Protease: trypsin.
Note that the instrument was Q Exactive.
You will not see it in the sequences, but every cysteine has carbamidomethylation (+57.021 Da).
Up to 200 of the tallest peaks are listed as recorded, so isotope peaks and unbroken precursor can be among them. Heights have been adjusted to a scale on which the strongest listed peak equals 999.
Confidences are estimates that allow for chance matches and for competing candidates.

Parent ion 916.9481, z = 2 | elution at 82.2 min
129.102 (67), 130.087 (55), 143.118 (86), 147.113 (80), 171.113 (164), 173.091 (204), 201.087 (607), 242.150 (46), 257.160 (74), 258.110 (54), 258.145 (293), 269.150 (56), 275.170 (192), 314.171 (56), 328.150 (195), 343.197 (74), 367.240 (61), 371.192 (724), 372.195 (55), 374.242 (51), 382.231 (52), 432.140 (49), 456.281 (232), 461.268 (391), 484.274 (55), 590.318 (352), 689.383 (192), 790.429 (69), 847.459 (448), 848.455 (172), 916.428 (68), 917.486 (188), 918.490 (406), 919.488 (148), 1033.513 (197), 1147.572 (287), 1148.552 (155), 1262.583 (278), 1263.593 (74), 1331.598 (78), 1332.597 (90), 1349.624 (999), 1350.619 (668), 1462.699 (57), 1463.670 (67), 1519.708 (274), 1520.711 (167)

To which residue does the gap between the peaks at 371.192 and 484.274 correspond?
Observed 113.082, residue mass 113.084, matched to leucine or isoleucine (L/I).

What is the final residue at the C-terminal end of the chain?
Lysine, K.

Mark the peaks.
129.102 y1-H2O+, 130.087 y1-NH3+, 143.118 internal-IG-CO, 147.113 y1+, 171.113 internal-IG, 173.091 a2+, 201.087 b2+, 257.160 y2-H2O+, 258.145 y2-NH3+, 275.170 y2+, 314.171 b3+, 343.197 a4+, 371.192 b4+, 372.195 b4+ isotope, 374.242 y3+, 456.281 a5+, 461.268 y4+, 484.274 b5+, 590.318 y5+, 689.383 y6+, 790.429 y7+, 847.459 y8+, 848.455 y8+ isotope, 1033.513 y10+, 1147.572 y11+, 1262.583 y12+, 1263.593 y12+ isotope, 1331.598 y13-H2O+, 1332.597 y13-NH3+, 1349.624 y13+, 1350.619 y13+ isotope, 1462.699 y14+, 1519.708 y15+, 1520.711 y15+ isotope

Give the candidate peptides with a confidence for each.
AEIGISDNDAGTVESVQK, 99%